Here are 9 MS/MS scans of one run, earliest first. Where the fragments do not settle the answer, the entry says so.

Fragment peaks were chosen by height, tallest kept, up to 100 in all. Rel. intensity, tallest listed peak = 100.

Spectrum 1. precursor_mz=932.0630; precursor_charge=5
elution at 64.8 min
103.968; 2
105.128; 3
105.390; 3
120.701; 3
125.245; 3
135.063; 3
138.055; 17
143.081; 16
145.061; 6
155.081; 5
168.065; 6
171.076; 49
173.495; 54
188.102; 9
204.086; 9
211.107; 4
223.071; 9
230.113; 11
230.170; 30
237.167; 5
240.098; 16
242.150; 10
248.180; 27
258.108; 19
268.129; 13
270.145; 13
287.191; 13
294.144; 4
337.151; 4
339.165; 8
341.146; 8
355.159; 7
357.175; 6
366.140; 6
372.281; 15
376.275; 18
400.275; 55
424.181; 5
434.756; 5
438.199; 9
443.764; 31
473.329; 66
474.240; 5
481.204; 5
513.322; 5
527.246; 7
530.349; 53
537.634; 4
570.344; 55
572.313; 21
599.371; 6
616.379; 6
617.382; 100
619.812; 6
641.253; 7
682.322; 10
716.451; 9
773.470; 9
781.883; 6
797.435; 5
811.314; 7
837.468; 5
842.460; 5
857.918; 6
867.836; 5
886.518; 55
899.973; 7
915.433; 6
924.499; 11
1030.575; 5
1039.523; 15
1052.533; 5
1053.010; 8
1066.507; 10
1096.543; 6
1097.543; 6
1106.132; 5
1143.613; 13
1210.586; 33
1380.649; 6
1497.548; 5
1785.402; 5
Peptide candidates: none found

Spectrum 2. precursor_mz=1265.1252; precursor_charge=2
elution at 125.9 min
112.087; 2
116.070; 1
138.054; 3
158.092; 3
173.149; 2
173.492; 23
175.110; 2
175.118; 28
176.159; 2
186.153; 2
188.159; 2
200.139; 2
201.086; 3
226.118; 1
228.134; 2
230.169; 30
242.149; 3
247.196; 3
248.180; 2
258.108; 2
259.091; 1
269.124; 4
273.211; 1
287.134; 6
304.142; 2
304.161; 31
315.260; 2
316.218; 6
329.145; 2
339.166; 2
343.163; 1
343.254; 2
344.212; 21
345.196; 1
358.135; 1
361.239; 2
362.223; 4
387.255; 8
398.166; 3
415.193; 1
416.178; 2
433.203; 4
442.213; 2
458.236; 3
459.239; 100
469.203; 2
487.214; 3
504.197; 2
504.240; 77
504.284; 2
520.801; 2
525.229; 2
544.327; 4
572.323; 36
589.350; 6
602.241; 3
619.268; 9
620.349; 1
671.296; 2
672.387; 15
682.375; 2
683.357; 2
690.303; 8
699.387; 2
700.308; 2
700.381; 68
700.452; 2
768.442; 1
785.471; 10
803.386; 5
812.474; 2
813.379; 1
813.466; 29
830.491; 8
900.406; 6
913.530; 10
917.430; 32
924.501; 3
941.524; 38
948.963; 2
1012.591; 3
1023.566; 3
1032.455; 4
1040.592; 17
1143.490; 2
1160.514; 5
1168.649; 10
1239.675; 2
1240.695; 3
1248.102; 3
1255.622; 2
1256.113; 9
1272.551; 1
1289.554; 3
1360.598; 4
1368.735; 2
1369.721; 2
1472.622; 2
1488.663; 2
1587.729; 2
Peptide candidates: no confident match
Several fragments fit a peptide of similar m/z: (tmt)-NDLQLQVQAEQDNLADAEER, charge 2, m/z 1264.62; its peaks: 175.118 = y1; 304.161 = y2; 433.203 = y3; 459.239 = b2; 504.240 = y4; 572.323 = b3; 619.268 = y5; 690.303 = y6; 700.381 = b4; 803.386 = y7; 813.466 = b5; 917.430 = y8; 941.524 = b6; 1032.455 = y9; 1040.592 = b7; 1160.514 = y10; 1168.649 = b8; 1289.554 = y11; 1360.598 = y12; 1368.735 = b10; 1488.663 = y13; 1587.729 = y14

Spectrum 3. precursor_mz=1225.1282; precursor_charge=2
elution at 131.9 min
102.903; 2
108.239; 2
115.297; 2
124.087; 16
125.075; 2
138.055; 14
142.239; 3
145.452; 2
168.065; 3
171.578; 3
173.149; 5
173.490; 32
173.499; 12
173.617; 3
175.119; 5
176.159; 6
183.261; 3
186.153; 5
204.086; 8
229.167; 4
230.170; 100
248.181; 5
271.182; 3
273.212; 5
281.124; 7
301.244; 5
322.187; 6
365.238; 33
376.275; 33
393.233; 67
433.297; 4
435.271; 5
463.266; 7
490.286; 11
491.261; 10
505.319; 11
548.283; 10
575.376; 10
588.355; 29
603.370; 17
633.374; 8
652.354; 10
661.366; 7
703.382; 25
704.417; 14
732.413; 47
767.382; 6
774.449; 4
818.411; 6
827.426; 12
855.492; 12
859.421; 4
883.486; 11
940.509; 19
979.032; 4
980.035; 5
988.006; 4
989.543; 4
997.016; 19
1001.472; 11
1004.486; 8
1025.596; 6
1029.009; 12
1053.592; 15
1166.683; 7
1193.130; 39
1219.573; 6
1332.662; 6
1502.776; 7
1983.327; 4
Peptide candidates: not identified

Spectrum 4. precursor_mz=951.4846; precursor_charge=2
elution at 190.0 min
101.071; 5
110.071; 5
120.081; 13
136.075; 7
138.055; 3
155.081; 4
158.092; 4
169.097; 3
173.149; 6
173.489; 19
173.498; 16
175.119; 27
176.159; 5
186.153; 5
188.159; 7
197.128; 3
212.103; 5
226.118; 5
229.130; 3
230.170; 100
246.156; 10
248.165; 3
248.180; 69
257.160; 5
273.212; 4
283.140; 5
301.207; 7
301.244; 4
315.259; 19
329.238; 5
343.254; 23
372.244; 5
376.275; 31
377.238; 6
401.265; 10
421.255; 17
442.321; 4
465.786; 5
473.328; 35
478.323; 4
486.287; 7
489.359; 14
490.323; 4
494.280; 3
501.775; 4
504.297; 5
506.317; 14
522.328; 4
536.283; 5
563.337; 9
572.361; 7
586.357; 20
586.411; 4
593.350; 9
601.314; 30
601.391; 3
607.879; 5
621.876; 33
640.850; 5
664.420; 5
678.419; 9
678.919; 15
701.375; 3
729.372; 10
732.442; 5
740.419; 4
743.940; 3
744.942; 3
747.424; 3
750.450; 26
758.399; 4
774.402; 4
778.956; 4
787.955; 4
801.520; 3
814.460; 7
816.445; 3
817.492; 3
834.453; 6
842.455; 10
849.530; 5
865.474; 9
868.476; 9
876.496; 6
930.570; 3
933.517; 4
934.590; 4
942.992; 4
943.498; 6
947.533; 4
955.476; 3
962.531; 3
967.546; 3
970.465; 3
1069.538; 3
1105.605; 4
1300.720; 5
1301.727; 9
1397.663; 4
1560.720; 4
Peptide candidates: no reliable match
Several fragments fit a peptide of similar m/z: (tmt)-LYGPSSVSFAEDFVR, charge 2, m/z 951.99; its peaks: 175.119 = y1; 421.255 = y3; 506.317 = b2; 536.283 = y4; 563.337 = b3; 747.424 = b5; 834.453 = b6; 970.465 = y8; 1069.538 = y9; 1397.663 = y13

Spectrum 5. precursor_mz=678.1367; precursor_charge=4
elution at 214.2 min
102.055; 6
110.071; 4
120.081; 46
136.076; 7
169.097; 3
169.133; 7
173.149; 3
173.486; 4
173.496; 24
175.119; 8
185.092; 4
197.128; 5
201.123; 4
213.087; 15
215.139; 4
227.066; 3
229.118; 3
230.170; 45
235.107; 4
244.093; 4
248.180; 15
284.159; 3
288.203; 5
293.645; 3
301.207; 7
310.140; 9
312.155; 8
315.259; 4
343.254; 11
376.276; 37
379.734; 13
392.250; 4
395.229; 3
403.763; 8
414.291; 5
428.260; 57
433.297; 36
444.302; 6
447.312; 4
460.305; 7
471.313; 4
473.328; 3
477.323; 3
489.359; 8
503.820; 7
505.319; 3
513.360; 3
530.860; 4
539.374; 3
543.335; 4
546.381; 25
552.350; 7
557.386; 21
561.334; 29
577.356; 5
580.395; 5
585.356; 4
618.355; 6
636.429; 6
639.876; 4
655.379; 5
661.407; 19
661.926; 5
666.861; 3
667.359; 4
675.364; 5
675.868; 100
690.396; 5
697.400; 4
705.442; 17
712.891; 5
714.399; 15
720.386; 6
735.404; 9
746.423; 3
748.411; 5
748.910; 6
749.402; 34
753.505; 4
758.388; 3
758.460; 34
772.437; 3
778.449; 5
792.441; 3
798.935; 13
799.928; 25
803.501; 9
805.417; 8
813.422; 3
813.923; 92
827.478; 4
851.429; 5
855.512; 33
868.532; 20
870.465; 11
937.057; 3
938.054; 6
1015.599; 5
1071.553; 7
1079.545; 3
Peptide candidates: unknown
Several fragments fit a peptide of similar m/z: (tmt)-ITLPVDFVTADK(tmt)FDENAK(tmt), charge 4, m/z 678.39; its peaks: 376.276 = y1; 444.302 = b2; 447.312 = y2; 557.386 = b3; 690.396 = y4; 753.505 = b5; 868.532 = b6; 1015.599 = b7

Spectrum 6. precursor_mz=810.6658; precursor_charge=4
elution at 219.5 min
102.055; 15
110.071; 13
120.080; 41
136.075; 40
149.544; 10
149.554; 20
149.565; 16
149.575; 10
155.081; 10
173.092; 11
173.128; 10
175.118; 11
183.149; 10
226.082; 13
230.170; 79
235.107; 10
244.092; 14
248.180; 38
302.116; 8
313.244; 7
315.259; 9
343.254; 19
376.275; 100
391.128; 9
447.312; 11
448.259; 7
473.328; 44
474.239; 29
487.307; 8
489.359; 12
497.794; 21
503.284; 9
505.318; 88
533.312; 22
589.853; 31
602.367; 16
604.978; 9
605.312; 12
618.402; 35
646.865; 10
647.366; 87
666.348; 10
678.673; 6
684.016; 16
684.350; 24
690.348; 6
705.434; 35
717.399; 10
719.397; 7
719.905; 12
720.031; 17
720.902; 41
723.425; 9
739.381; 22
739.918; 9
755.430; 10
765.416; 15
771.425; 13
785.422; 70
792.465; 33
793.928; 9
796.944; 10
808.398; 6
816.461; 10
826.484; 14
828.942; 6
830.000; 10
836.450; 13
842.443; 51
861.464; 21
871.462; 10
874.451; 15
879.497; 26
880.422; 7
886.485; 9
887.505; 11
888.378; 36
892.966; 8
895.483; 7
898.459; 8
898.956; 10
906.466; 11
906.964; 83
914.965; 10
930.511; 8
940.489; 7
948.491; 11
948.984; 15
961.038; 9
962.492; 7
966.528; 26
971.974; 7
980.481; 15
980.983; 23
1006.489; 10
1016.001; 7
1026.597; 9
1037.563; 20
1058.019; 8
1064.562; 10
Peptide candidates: none found

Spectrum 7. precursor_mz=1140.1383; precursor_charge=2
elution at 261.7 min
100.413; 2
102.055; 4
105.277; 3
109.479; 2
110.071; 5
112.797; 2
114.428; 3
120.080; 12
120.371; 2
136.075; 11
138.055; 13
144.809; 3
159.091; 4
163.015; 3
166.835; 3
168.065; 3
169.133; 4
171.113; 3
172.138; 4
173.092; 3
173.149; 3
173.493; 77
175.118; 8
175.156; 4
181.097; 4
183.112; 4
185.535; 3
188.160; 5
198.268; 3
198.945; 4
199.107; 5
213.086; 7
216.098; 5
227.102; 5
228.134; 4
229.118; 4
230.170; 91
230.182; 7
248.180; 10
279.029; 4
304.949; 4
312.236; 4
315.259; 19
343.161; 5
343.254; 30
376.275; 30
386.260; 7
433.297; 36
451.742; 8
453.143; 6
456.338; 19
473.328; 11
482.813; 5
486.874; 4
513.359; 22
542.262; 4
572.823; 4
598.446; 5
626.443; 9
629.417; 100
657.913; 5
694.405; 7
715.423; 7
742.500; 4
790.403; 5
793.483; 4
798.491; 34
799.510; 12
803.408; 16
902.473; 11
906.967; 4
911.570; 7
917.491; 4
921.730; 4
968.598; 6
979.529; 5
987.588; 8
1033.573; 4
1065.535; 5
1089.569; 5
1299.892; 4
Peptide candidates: no confident match
Several fragments fit a peptide of similar m/z: (tmt)-ILGLGDLGC(cam)YGMGIPVGK(tmt), charge 2, m/z 1139.64; its peaks: 376.275 = y1; 433.297 = y2; 456.338 = b2; 513.359 = b3; 626.443 = b4; 629.417 = y4; 742.500 = y5; 798.491 = b6; 911.570 = b7; 968.598 = b8; 987.588 = y8

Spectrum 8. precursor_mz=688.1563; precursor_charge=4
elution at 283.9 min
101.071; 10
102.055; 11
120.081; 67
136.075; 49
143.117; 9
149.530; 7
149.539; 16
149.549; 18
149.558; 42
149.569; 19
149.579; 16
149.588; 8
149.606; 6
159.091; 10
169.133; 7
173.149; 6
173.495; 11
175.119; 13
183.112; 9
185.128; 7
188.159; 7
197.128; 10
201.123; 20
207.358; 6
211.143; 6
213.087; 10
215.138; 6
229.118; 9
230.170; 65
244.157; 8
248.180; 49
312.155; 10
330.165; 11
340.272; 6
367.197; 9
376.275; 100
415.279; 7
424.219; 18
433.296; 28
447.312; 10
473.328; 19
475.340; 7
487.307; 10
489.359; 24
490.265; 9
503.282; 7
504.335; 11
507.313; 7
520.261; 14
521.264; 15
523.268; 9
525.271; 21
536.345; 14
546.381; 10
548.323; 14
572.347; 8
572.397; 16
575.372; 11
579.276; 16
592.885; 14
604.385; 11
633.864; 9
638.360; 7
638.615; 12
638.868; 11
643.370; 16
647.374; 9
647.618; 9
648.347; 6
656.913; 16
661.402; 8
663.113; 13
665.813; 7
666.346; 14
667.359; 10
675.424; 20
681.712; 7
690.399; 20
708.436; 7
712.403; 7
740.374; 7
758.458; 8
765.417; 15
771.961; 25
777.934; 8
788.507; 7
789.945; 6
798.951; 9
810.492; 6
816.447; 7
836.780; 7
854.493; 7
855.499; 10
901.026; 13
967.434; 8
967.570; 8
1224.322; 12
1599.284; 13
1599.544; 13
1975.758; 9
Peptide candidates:
1. (tmt)-ELK(tmt)ELLQTELSGFLDAQK(tmt) [high]
Monoisotopic mass: 2748.5882 Da; Precursor mass error: +2.9 ppm
Matched peaks: 376.275 = y1; 120.081 = Imm-F; 230.170 = intact tag; 771.961 = b9++; 690.399 = y4; 656.913 = b7++; 536.345 = b5++; 592.885 = b6++; 575.372 = y3; 102.055 = Imm-E; 504.335 = y2; 330.165 = internal-ELS; 312.155 = internal-ELS-H2O; 101.071 = Imm-Q; 487.307 = y2-NH3; 244.157 = y2-NH3++; 415.279 = b3++

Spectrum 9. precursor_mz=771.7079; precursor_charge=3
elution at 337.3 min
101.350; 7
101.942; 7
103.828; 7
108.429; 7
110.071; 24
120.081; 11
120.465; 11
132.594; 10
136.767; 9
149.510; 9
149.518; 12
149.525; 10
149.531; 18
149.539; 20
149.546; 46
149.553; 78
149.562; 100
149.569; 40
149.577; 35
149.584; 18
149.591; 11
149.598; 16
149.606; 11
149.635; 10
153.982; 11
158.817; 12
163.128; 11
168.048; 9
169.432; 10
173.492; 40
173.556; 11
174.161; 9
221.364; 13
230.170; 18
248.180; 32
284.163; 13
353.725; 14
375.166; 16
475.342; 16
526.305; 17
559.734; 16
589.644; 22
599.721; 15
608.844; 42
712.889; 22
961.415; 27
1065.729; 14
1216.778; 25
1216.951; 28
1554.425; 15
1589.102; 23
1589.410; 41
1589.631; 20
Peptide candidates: no peptide assigned

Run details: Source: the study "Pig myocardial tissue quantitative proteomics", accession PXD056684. The sample is from Sus scrofa domesticus. Recorded for this sample: strain: Large White; material: myocardial tissue. The digestion used trypsin. Note that the data were acquired on Orbitrap Fusion with HCD fragmentation.